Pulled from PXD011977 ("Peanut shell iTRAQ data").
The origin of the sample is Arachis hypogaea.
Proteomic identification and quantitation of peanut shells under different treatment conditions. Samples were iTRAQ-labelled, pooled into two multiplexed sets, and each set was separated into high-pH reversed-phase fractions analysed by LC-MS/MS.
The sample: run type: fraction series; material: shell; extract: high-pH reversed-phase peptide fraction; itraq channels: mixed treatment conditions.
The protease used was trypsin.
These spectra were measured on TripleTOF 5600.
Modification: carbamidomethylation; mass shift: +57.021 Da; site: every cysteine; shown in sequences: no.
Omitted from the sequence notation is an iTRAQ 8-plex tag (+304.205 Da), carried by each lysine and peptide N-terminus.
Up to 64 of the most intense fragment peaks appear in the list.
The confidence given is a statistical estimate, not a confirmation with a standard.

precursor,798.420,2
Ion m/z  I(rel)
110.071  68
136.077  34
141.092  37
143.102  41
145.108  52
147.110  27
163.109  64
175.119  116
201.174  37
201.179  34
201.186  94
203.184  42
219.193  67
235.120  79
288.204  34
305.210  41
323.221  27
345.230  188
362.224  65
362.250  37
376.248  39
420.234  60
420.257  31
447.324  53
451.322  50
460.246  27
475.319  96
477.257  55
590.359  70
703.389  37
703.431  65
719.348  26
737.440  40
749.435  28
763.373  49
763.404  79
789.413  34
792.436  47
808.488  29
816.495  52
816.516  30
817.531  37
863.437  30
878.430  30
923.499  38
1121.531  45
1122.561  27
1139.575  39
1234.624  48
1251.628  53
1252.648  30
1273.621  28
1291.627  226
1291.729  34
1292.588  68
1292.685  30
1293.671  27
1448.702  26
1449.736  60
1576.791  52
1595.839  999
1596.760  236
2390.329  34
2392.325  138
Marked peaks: 175.119 is y1; 288.204 is y2; 345.230 is y3; 460.246 is y4; 763.404 is y7; 878.430 is y8; 1121.531 is y10; 1234.624 is y11; 475.319 is b2; 1251.628 is b9; 447.324 is a2; 789.413 is prec-H2O^2; 1595.839 is prec
Proposed peptide: GLGWDTTTDGLR (99%)
PTMs: only the fixed ones
Explained intensity: 40%
Neutral mass: 1594.825 Da